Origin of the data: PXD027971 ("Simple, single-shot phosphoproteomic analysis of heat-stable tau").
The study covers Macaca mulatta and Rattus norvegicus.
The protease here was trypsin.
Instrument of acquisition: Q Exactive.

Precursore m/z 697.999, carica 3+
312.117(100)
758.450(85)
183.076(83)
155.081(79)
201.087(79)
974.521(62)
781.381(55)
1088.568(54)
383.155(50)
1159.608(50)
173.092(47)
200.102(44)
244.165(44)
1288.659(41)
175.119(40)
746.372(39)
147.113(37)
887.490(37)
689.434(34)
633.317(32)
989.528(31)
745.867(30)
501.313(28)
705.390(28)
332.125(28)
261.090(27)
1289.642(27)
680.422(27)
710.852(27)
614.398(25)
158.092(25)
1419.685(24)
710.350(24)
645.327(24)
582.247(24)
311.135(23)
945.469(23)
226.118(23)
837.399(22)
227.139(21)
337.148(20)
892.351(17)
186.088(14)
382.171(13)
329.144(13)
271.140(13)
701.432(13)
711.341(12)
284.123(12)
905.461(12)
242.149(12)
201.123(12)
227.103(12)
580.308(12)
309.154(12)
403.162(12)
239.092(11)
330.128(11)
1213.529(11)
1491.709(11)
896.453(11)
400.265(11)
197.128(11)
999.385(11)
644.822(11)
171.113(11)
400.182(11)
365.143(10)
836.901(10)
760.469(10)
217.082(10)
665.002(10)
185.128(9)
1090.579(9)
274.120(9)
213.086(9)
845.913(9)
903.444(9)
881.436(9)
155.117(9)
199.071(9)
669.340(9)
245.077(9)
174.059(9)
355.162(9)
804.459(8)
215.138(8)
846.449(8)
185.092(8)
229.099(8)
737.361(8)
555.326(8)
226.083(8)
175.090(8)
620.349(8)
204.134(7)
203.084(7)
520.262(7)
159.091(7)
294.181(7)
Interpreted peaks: {"y1+": 175.119, "y12++": 710.852, "y13++": 746.372, "b2+": 201.087, "b3+": 330.128, "y1-NH3+": 158.092, "y13-H2O++": 737.361, "y15-H2O++": 837.399, "b2-H2O+": 183.076, "b3-H2O+": 312.117, "b4-H2O+": 383.155, "a2+": 173.092, "internal MEA": 332.125, "immonium W": 159.091}
Leading candidate: AEEAAEAELMEAWASTARR (prob. 0.90)
Chemical formula: C87H138N26O32S
Backbone bonds with an ion: 5 of 18
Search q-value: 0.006
From protein: PNMA family member 8A (Pnma8a, A0ABK0LV36)
Organism: Rattus norvegicus
Measured neutral mass: 2090.975 Da
Order not fixed by the main ion series: A1-E2, A4-E6, E8-R18
Looks chimeric with: EAEAQAAMEANSEGSLTRPK, charge 3, m/z 697.33; its peaks: y1+ 147.113, y2+ 244.165, y3+ 400.265, y4+ 501.313, y5+ 614.398, y6+ 701.432, y7+ 758.450, y8+ 887.490, y9+ 974.521, y10+ 1088.568, y11+ 1159.608, y13+ 1419.685